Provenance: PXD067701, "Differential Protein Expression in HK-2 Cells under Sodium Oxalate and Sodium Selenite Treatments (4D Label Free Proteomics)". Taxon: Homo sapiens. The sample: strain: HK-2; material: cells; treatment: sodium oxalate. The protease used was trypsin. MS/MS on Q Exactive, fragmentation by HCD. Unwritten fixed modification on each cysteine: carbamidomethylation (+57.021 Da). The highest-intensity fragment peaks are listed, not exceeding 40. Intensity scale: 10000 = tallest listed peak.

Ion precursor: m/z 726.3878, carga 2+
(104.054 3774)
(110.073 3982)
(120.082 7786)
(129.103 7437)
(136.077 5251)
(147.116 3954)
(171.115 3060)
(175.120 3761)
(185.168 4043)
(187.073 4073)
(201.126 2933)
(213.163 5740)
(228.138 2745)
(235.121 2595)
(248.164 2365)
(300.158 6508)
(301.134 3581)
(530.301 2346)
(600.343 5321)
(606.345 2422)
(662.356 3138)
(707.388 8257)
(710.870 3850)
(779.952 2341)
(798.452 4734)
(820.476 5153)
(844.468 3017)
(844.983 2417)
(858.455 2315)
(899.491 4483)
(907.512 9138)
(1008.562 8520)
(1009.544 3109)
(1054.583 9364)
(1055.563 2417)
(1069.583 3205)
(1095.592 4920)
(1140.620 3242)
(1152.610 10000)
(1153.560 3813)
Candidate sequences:
1. ADLGSTSITNLGFR (near certain, 99%)
PTMs: none; Chemical formula: C62H102N18O22; Bond coverage: 9 of 13; Protein match: Protein FAM3C (FAM3C, Q92520); Residues: 166-179; Taxon: Homo sapiens; Neutral mass: 1450.761 Da; Termini: one end was not made by the enzyme
Interpreted peaks:
mz,ion
175.120,y1
606.345,y5
707.388,y6
820.476,y7
907.512,y8
1008.562,y9
1095.592,y10
1152.610,y11
187.073,b2
300.158,b3
1055.563,b11-18
120.082,imm F